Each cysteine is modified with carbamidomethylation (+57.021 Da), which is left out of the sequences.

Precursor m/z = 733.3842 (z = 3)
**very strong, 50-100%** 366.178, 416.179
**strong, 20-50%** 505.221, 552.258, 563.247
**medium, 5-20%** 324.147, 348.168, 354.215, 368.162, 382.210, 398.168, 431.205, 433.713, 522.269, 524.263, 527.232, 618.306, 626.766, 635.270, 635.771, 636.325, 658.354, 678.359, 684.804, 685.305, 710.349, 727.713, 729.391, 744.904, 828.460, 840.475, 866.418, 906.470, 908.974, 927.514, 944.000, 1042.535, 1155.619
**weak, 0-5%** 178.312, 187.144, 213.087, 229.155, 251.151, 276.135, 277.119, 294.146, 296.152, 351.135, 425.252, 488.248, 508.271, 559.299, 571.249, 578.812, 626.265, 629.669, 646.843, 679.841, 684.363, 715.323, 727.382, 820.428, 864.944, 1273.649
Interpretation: KN(-17.03)GVAQEPVHLDSPAIKHQF, likely
Measured neutral mass: 2197.131 Da
Fragment assignments: y2 +QF 294.146, y3 +H 431.205, y4 +K 559.299, y7 +PAI 840.475, y8 +S 927.514, y9 +D 1042.535, y10 +L 1155.619, y11 2+ +H 646.843, y13 2+ +PV 744.904, y16 2+ +AQE 908.974, b4 382.210, b7 +AQE 710.349, b9 +PV 906.470, b10 2+ +H 522.269, b11 2+ +L 578.812, b12 2+ +D 636.325, b13 2+ +S 679.841, b16 2+ +PAI 820.428, y2-H2O 276.135, y2-NH3 277.119, y15-NH3 2+ 864.944, b18-H2O 2+ 944.000, a4 354.215, precursor-H2O 3+ 727.382, precursor-NH3 3+ 727.713, int HLD 366.178

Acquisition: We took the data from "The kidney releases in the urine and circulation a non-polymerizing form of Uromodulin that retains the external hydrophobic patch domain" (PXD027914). Source organism: Homo sapiens. Sample conditions: method: Orbitrap Fusion Lumos, chymotrypsin digest, EThcD. Digestion protease: chymotrypsin. MS2 fragmentation method: HCD.